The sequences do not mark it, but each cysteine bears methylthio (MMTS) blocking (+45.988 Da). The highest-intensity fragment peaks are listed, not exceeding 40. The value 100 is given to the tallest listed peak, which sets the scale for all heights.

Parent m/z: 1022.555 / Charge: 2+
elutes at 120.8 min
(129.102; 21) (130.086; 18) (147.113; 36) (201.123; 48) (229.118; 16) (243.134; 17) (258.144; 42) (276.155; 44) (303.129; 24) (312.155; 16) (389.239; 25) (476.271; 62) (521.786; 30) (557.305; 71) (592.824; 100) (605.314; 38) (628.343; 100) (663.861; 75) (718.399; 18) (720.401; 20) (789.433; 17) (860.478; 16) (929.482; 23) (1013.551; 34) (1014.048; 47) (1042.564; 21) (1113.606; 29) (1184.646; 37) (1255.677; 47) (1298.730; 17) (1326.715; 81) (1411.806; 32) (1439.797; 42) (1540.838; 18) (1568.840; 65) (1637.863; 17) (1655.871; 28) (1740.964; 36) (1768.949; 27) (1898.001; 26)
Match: RFPTLQGELAAAAIESLEK
Match confidence: 0.99
Chemical formula: C91H150N24O29; Matched intensity: 95%; Bonds covered: 11 of 18; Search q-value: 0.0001; Neutral mass: 2043.095 Da; Residues the ladder does not order: R1-E8
Annotated peaks:
(129.102; 21)(y1-H2O) (130.086; 18)(y1-NH3) (147.113; 36)(y1) (201.123; 48)(int SL) (229.118; 16)(?) (243.134; 17)(int EL) (258.144; 42)(y2-H2O) (276.155; 44)(y2) (303.129; 24)(?) (312.155; 16)(?) (389.239; 25)(y3) (476.271; 62)(y4) (521.786; 30)(b9(2+)) (557.305; 71)(b10(2+)) (592.824; 100)(b11(2+)) (605.314; 38)(y5) (628.343; 100)(b12(2+)) (663.861; 75)(b13(2+)) (718.399; 18)(y6) (720.401; 20)(b14(2+)) (789.433; 17)(y7) (860.478; 16)(y8) (929.482; 23)(b8) (1013.551; 34)(precursor-H2O(2+)) (1014.048; 47)(precursor-NH3(2+)) (1042.564; 21)(b9) (1113.606; 29)(b10) (1184.646; 37)(b11) (1255.677; 47)(b12) (1298.730; 17)(?) (1326.715; 81)(b13) (1411.806; 32)(a14) (1439.797; 42)(b14) (1540.838; 18)(a15) (1568.840; 65)(b15) (1637.863; 17)(b16-H2O) (1655.871; 28)(b16) (1740.964; 36)(a17) (1768.949; 27)(b17) (1898.001; 26)(b18)

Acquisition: Origin (species): Marchantia polymorpha. Proteolysis: trypsin. The instrument in this experiment was Orbitrap Exploris 480; ions were fragmented by HCD.